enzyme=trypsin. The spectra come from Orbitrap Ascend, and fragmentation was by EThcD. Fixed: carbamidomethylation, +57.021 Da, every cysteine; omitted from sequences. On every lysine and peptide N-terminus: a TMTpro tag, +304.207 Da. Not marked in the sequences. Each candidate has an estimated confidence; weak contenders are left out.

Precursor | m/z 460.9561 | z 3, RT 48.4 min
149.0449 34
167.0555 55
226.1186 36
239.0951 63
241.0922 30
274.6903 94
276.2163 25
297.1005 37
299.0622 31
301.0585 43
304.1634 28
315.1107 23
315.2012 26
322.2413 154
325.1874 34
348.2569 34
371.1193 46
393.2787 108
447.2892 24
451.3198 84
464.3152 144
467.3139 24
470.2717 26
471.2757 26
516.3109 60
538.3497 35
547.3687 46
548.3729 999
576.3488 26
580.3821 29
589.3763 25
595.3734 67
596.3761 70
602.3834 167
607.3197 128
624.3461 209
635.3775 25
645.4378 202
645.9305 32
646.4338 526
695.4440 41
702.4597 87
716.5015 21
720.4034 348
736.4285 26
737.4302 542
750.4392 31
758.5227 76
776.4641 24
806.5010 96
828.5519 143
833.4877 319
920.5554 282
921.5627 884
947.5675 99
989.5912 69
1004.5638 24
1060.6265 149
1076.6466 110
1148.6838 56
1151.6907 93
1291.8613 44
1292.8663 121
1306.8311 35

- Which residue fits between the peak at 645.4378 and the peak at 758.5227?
  Gap 113.0849: leucine or isoleucine (L/I), residue mass 113.0841.

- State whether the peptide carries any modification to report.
  None to report.

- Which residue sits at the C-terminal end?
  K, lysine.

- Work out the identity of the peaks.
  y1 451.3198 | y2 548.3729 | y2++ 274.6903 | z3 645.4378 | z4 758.5227 | z6 989.5912 | b2 447.2892 | b3 607.3197 | b4 720.4034 | b5 833.4877 | c1 393.2787 | c2 464.3152 | c3 624.3461 | c4 737.4302 | c6 947.5675 | a1 348.2569

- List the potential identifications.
  AACLLPK - near certain, 99%

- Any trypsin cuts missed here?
  No, none.

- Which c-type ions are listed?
  c1, c2, c3, c4 and c6.